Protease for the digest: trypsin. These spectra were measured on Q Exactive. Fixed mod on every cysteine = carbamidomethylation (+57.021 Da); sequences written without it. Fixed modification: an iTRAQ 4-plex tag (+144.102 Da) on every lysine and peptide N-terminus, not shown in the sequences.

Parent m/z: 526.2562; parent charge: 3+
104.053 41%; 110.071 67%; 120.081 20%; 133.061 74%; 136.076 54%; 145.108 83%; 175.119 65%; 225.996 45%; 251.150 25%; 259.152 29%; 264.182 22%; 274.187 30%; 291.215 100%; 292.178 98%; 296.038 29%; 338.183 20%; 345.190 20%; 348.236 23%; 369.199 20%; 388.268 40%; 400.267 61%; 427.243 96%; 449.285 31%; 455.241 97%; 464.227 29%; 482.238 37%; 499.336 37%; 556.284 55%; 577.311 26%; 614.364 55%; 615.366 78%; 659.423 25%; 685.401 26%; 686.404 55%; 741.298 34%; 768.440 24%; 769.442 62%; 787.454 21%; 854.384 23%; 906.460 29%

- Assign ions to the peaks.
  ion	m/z
imm. Y	136.076
intact tag	145.108
y1	175.119
y2	338.183
b3-H2O	464.227
b3	482.238
b4-H2O	577.311
y5	741.298
y6	854.384

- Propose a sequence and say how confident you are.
  1) YSSLQLNCEYR: 0.99

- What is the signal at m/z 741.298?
  The ion y5 accounts for m/z 741.298: the last 5 residues (NCEYR), charge 1+.

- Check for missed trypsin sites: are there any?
  Missed cleavages: none.